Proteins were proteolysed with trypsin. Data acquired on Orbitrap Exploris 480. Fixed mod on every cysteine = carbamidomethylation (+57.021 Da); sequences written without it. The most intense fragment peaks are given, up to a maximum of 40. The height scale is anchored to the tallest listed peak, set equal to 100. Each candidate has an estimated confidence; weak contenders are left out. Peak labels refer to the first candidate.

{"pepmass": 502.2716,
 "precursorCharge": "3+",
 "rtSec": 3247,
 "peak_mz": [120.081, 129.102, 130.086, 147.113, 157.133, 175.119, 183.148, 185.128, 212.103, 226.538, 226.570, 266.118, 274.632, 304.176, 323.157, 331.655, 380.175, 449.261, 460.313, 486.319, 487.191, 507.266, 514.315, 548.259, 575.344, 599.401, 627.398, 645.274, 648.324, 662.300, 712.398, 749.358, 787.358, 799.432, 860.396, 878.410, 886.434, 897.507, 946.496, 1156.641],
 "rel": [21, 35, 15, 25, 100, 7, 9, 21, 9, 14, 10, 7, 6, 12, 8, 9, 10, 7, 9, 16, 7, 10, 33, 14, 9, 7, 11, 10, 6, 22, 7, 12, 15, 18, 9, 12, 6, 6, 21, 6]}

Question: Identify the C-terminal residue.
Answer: Lysine (K)

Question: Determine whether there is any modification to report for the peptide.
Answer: No.

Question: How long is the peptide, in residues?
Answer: The peptide has 13 residues.

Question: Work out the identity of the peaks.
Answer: 147.11 y1 +K | 648.32 y6 | 878.41 y8 +ET | 304.18 b2 +RF | 514.32 b4 +PI | 627.40 b5 +I | 129.10 y1-H2O | 130.09 y1-NH3 | 860.40 y8-H2O | 486.32 a4 | 599.40 a5 | 120.08 immonium F

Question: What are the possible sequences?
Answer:
#1 RFPIIETDESGIK	0.99

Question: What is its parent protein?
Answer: Beta sliding clamp (Ferpe_1608, H9UDS4), residues 116 to 128.

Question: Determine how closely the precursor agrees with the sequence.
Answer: m/z calculated: 502.2717. Resulting error: -0.2 ppm.